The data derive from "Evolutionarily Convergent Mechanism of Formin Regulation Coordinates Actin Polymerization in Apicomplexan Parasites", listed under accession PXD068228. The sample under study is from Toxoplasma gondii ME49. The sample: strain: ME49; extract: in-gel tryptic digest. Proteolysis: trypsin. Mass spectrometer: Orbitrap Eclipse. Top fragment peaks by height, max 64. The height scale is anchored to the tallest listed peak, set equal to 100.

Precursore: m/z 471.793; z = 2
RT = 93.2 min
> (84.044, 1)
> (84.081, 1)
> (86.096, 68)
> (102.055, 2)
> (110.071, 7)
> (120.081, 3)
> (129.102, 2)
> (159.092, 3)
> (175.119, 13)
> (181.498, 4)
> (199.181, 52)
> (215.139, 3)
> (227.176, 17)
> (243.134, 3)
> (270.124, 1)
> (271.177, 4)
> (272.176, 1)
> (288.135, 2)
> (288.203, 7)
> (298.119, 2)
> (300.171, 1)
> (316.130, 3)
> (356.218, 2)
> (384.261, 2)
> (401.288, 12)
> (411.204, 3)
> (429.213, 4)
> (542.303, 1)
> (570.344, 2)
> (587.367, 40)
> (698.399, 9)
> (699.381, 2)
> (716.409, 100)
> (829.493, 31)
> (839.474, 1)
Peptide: LLEWLLR
Match confidence: 0.99
Modifications: none
Elemental formula: C46H75N11O10
Share of listed intensity explained: 95%
Bond coverage: 6 of 6
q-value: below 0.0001
Stretches of unproven order: none
Fragment assignments:
> (84.044, 1) [immonium E-H2O]
> (84.081, 1) [?]
> (86.096, 68) [immonium L/I]
> (102.055, 2) [immonium E]
> (110.071, 7) [?]
> (120.081, 3) [?]
> (129.102, 2) [?]
> (159.092, 3) [immonium W]
> (175.119, 13) [y1]
> (181.498, 4) [?]
> (199.181, 52) [a2]
> (215.139, 3) [int. LE-CO]
> (227.176, 17) [b2]
> (243.134, 3) [int. LE]
> (270.124, 1) [?]
> (271.177, 4) [y2-NH3]
> (272.176, 1) [int. WL-CO]
> (288.135, 2) [int. EW-CO]
> (288.203, 7) [y2]
> (298.119, 2) [int. EW-H2O]
> (300.171, 1) [int. WL]
> (316.130, 3) [int. EW]
> (356.218, 2) [b3]
> (384.261, 2) [y3-NH3]
> (401.288, 12) [y3]
> (411.204, 3) [int. LEW-H2O]
> (429.213, 4) [int. LEW]
> (542.303, 1) [b4]
> (570.344, 2) [y4-NH3]
> (587.367, 40) [y4]
> (698.399, 9) [y5-H2O]
> (699.381, 2) [y5-NH3]
> (716.409, 100) [y5]
> (829.493, 31) [y6]
> (839.474, 1) [?]